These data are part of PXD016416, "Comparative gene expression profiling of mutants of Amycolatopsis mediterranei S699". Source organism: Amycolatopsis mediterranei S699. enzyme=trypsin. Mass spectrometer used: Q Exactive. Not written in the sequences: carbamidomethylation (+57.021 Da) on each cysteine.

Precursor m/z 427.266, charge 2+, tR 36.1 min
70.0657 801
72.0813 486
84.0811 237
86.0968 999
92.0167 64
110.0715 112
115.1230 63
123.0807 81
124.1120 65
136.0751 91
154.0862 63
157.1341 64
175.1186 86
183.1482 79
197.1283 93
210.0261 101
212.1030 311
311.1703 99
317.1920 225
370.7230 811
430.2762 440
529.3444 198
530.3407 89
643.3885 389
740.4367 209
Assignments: 175.12 y1, 317.19 y3, 430.28 y4, 529.34 y5, 643.39 y6, 740.44 y7, 370.72 y7++, 183.15 a2, 212.10 PN internal, 311.17 PNV internal, 70.07 immonium P, 72.08 immonium V, 86.10 immonium L/I
Assignment: IPNVLAAR, probability 99%
PTMs: none
Share of listed intensity explained: 82%
Bonds covered: 6 of 7
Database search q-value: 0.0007
Protein match: Adenylosuccinate lyase (RAM_46505, A0A9R0P7W0)
Protein's organism: Amycolatopsis mediterranei
Order not shown by the fragments: none